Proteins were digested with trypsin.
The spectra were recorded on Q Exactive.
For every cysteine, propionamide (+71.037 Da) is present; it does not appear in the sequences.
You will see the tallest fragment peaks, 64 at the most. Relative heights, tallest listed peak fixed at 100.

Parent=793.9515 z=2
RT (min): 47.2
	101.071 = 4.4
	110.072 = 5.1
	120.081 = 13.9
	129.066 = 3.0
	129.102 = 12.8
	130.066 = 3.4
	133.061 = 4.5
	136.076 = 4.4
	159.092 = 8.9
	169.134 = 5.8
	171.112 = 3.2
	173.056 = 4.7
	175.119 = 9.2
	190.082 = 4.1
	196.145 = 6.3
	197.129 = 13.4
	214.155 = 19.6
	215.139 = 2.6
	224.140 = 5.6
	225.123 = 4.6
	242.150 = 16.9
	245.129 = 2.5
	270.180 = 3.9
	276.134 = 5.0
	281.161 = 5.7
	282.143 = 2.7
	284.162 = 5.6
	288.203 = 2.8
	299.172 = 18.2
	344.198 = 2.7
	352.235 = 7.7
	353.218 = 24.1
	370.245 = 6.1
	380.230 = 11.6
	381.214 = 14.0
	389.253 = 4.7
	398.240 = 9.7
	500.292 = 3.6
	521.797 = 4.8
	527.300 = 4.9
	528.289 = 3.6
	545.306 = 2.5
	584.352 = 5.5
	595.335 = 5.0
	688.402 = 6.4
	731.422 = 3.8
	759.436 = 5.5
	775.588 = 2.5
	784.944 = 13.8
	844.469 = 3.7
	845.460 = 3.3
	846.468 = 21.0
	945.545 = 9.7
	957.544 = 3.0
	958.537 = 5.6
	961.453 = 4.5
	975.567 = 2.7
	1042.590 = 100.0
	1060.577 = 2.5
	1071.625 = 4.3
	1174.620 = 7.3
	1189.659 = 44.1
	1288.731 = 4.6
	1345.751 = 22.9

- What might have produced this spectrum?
  1. QLGVFPVSAGIETLR: high, 99%

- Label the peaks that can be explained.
    101.071 a1
  120.081 imm F
  129.066 int. AG
  169.134 int. PV-CO
  171.112 int. LG
  175.119 y1
  197.129 int. PV
  214.155 a2
  215.139 int. TL
  224.140 b2-H2O
  225.123 b2-NH3
  242.150 b2
  245.129 int. FP
  270.180 int. LGV
  281.161 b3-H2O
  282.143 b3-NH3
  284.162 int. PVS
  288.203 y2
  299.172 b3
  344.198 int. VFP
  370.245 a4
  380.230 b4-H2O
  381.214 b4-NH3
  389.253 y3
  398.240 b4
  521.797 y10++
  527.300 b5-H2O
  545.306 b5
  595.335 y11++
  688.402 y6
  759.436 y7
  784.944 prec-H2O++
  846.468 y8
  945.545 y9
  1042.590 y10
  1189.659 y11
  1288.731 y12
  1345.751 y13
Apparently also in the isolation window: STLINDTLFPIAQR/2 at m/z 794.94, with y5 584.352, y6 731.422, y9 1060.577, y10 1174.620